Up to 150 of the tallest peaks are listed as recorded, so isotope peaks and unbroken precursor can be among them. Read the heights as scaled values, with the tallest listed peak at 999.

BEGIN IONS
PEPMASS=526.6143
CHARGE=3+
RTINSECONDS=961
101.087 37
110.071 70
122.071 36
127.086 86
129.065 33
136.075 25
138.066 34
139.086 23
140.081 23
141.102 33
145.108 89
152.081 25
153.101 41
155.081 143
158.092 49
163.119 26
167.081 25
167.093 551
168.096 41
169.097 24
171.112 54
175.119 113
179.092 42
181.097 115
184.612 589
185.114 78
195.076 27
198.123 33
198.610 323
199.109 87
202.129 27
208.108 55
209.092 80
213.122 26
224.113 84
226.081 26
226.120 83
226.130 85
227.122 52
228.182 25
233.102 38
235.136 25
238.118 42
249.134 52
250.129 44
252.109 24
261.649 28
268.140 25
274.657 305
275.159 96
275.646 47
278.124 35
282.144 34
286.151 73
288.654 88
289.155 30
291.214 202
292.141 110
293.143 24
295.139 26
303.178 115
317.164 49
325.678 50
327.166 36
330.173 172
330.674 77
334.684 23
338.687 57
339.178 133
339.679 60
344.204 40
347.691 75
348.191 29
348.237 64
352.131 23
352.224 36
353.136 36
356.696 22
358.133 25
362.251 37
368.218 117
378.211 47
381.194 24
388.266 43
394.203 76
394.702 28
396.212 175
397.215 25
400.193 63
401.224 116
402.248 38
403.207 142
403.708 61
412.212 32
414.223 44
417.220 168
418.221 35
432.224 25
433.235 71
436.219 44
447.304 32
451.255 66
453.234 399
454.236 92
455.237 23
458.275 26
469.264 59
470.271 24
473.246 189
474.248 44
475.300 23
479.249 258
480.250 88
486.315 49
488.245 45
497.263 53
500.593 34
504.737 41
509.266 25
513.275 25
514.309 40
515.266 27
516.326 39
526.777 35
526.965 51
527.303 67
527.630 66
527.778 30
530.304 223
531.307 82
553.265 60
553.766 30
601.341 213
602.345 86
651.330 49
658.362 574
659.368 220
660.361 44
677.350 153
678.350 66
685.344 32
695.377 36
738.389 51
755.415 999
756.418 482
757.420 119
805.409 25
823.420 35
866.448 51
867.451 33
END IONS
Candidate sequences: {"[iTRAQ4plex]-GH[Carbamidomethyl]TPTQPGALNQR": "90%"}
PTMs: an iTRAQ 4-plex tag on the N-terminus and carbamidomethylation on H2
Monoisotopic mass: 1576.8192 Da
Precursor mass error: +1.2 ppm
Matched intensity: 52%
Protein match: Basement membrane-specific heparan sulfate proteoglycan core protein (HSPG2, P98160)
Protein positions: 648-660
Precursor neutral mass: 1576.821 Da
Matched peaks: 175.119 (y1) | 303.178 (y2) | 417.220 (y3) | 530.304 (y4) | 601.341 (y5) | 658.362 (y6) | 755.415 (y7) | 378.211 (y7 2+) | 202.129 (b1) | 396.212 (b2) | 198.610 (b2 2+) | 497.263 (b3) | 249.134 (b3 2+) | 823.420 (b6) | 412.212 (b6 2+) | 158.092 (y1-NH3) | 286.151 (y2-NH3) | 400.193 (y3-NH3) | 513.275 (y4-NH3) | 738.389 (y7-NH3) | 866.448 (y8-NH3) | 479.249 (b3-H2O) | 288.654 (b4-H2O 2+) | 677.350 (b5-H2O) | 339.178 (b5-H2O 2+) | 805.409 (b6-H2O) | 403.207 (b6-H2O 2+) | 368.218 (a2) | 469.264 (a3) | 127.086 (int(PG-CO)) | 129.065 (int(GA)) | 155.081 (int(PG)) | 171.112 (int(TP-CO)) | 181.097 (int(TP-H2O)) | 198.123 (int(QP-CO)) | 199.109 (int(TP)) | 226.120 (int(QP)) | 327.166 (int(PTQ)) | 110.071 (immonium H) | 145.108 (intact tag) | 289.155 (b4-H2O 2+ isotope) | 339.679 (b5-H2O 2+ isotope) | 397.215 (b2 isotope) | 403.708 (b6-H2O 2+ isotope) | 418.221 (y3 isotope) | 470.271 (a3 isotope) | 480.250 (b3-H2O isotope) | 531.307 (y4 isotope) | 602.345 (y5 isotope) | 659.368 (y6 isotope) | 678.350 (b5-H2O isotope) | 756.418 (y7 isotope) | 757.420 (y7 2nd isotope) | 867.451 (y8-NH3 isotope)

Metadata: Sampled organism(s): Homo sapiens. enzyme=trypsin. MS instrument: LTQ Orbitrap | fragmentation: HCD.